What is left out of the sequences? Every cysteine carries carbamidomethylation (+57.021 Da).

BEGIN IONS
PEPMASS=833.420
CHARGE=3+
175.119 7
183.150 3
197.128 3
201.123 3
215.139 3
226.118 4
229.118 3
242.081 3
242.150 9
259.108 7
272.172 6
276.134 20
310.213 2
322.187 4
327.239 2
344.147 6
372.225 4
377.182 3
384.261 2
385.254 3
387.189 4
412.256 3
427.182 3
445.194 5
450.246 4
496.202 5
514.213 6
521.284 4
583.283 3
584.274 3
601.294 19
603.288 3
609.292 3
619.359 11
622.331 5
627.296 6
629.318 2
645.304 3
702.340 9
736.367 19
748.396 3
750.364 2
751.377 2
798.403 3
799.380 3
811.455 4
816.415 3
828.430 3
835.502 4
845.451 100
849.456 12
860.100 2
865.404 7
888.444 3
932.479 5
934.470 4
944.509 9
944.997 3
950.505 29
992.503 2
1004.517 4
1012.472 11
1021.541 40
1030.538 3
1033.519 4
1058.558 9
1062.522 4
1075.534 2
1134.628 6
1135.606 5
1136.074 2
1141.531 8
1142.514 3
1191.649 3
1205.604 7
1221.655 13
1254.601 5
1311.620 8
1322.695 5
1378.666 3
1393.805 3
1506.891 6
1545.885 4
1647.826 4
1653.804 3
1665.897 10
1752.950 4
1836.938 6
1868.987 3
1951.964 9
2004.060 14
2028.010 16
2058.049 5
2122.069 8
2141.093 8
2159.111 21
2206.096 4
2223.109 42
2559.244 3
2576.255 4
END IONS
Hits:
1. FQTGLDLEFNKM[Oxidation]NVPESFLPR - 99%
Modifications: oxidation on M12
Chemical formula: C113H172N28O34S
Theoretical neutral mass: 2497.2311 Da
Explained intensity: 38%
Bonds covered: 13 of 20
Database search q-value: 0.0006
From protein: Vitellogenin (NEMVEDRAFT_v1g205229, A7S177)
Position in protein: 724-744
Organism: Nematostella vectensis
Measured neutral mass: 2497.238 Da
Order taken from the database: F1-Q2, G4-L5, L7-K11, S17-F18
Ion assignments: y1 175.119, b2-NH3 259.108, y2 272.172, b2 276.134, b3 377.182, y3 385.254, internal TGLD 387.189, y5 619.359, y6 748.396, y7-NH3 828.430, y7 845.451, y8 944.509, y9 1058.558, y10 1205.604, b14 1653.804, y15 1836.938, y16 1951.964, y18 2122.069, y19-CH4SO 2159.111, y19-NH3 2206.096, y19 2223.109

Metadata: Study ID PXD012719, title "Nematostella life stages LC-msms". The sample comes from Nematostella vectensis. The protease here was trypsin. MS used: Q Exactive. Fragment m/z values are singly charged equivalents where a charge could be assigned, and as recorded otherwise.